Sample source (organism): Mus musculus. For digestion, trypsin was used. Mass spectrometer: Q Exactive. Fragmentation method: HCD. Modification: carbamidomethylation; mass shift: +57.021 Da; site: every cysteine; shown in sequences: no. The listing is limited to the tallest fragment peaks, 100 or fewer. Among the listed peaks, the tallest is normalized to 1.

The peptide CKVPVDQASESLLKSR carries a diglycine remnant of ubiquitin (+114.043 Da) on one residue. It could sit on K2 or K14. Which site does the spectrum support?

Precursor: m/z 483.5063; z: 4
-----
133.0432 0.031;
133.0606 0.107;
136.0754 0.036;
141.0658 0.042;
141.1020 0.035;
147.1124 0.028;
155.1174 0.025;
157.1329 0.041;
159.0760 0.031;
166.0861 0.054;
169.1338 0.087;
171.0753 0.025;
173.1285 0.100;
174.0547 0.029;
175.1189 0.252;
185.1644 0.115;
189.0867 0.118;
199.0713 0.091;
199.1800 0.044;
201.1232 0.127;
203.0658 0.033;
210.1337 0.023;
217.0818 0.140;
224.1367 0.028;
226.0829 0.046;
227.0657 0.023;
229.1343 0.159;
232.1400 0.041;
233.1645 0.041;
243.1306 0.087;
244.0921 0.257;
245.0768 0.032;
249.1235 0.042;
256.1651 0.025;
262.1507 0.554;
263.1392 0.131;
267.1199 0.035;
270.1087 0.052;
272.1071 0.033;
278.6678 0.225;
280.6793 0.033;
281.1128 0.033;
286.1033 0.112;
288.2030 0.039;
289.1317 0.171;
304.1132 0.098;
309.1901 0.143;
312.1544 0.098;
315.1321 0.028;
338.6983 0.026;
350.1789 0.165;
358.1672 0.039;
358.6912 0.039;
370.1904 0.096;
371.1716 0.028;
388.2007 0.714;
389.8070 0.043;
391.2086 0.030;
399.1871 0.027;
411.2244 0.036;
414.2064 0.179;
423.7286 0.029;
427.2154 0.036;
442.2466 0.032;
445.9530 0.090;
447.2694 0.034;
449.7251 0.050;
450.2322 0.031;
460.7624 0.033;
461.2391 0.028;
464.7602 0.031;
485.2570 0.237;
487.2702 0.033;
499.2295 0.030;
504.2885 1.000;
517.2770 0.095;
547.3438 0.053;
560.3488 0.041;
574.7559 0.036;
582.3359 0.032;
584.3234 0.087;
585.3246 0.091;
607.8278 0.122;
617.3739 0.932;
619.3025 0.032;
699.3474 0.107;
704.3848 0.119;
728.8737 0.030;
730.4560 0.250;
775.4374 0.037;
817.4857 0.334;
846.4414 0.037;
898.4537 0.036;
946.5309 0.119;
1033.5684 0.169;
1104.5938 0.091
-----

The modification lies on K14, hence CKVPVDQASESLLK[+114.0429]SR. b3 at 388.2007, y3 at 504.2885 and y4 at 617.3739 can be explained by K14 but not by K2.

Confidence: 99%
Peak identities: 504.2885 = y3, 617.3739 = y4, 388.2007 = b3, 262.1507 = y2, 817.4857 = y6, 244.0921 = internal DQ, 175.1189 = y1, 730.4560 = y5, 485.2570 = b4, 414.2064 = b7^2, 289.1317 = b2, 1033.5684 = y8, 350.1789 = b6^2, 309.1901 = y4^2, 217.0818 = internal SE, 201.1232 = internal SL, 607.8278 = y10-H2O^2, 946.5309 = y7, 189.0867 = internal SE-CO, 286.1033 = internal SES-H2O, 699.3474 = b6, 173.1285 = internal SL-CO, 312.1544 = internal PVD, 304.1132 = internal SES, 370.1904 = b3-H2O, 517.2770 = y8^2, 1104.5938 = y9, 199.0713 = internal SE-H2O, 584.3234 = b5, 243.1306 = b4^2, 449.7251 = b8^2, 141.0658 = internal AS-H2O, 898.4537 = b8, 411.2244 = internal VPVD, 272.1071 = b2-NH3, 464.7602 = y7-H2O^2, 133.0432 = a1, 159.0760 = internal AS, 315.1321 = internal DQA, 371.1716 = b3-NH3